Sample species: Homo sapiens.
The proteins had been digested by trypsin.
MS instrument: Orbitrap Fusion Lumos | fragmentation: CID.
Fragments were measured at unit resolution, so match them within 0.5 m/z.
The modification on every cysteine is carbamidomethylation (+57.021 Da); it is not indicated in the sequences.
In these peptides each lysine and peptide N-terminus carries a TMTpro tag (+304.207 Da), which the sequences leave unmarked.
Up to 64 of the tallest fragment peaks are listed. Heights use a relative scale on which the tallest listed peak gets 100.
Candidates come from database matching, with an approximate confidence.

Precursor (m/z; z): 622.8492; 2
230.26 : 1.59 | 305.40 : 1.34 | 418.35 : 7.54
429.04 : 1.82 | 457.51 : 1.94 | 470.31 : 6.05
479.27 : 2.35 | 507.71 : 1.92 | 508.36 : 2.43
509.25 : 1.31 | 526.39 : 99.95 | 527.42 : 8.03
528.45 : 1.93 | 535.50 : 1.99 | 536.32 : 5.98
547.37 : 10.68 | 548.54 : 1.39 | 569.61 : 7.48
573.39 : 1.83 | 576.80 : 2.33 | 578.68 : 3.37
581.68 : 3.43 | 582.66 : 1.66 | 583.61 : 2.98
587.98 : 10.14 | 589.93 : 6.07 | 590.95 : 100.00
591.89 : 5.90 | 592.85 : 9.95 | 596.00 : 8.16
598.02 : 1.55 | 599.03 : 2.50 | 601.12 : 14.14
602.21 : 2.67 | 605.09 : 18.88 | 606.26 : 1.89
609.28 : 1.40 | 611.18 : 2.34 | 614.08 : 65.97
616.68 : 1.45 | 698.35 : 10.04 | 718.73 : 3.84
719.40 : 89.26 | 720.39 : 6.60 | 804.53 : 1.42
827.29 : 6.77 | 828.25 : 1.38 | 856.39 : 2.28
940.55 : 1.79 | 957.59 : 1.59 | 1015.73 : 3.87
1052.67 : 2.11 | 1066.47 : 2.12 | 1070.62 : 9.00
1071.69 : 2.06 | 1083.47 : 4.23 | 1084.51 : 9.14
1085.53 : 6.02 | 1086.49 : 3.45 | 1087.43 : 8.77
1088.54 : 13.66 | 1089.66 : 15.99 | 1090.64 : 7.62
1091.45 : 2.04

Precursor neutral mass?
Applying (m/z − 1.00728) × 2 yields 1243.684 Da.

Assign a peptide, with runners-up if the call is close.
1. LEGDHTIR, 99%

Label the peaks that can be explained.
418.35 b1; 508.36 y4-H2O; 526.39 y4; 527.42 y4 iso1; 547.37 b2; 548.54 b2 iso1; 614.08 prec-H2O 2+; 698.35 y6; 719.40 b4; 720.39 b4 iso1; 827.29 y7; 828.25 y7 iso1; 856.39 b5; 1052.67 b7-H2O; 1070.62 b7; 1071.69 b7 iso1

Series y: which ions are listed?
y4, y6 and y7.